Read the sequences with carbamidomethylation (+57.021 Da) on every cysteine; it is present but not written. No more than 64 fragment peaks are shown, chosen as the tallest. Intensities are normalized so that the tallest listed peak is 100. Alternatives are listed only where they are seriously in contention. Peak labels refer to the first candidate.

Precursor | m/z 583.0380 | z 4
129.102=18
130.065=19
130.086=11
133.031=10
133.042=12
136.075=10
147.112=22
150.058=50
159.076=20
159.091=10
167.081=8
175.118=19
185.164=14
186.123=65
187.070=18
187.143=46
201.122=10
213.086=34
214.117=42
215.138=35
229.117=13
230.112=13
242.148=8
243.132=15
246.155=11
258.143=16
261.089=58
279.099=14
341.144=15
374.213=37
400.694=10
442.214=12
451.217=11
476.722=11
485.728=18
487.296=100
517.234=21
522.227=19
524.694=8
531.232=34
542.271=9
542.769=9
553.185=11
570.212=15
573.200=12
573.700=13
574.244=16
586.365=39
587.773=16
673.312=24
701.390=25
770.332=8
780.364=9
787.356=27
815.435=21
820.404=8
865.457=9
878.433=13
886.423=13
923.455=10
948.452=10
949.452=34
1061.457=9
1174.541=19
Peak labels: 175.118 -> y1, 246.155 -> y2, 374.213 -> y3, 487.296 -> y4, 586.365 -> y5, 701.390 -> y6, 815.435 -> y7, 243.132 -> b4++, 400.694 -> b6++, 451.217 -> b7++, 1061.457 -> b8, 531.232 -> b8++, 1174.541 -> b9, 587.773 -> b9++, 442.214 -> b7-H2O++, 522.227 -> b8-H2O++, 341.144 -> int. PDQ, 570.212 -> int. PDQND, 133.042 -> imm. C(cam), 159.091 -> imm. W
Putative peptide: HPLHEWTCLPDQNDVIQAR (0.90)
Modified residues: only the fixed ones
Molecular formula: C101H153N31O31S
Calculated mass: 2328.1069 Da
Matched intensity: 35%
Bond coverage: 12 of 18
Protein: Nebulin (Neb, A0A571BF58)
Precursor neutral mass: 2328.123 Da

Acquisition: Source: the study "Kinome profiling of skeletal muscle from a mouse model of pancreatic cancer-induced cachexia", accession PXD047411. The sample analysed here came from Mus musculus. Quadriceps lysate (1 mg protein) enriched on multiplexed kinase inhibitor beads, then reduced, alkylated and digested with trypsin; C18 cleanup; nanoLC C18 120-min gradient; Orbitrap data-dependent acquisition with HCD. Sample conditions: strain: C57BL/6J; material: quadriceps muscle; extract: multiplexed kinase inhibitor bead enrichment. Peptides were produced with trypsin as the protease. MS/MS on Q Exactive HF, fragmentation by HCD.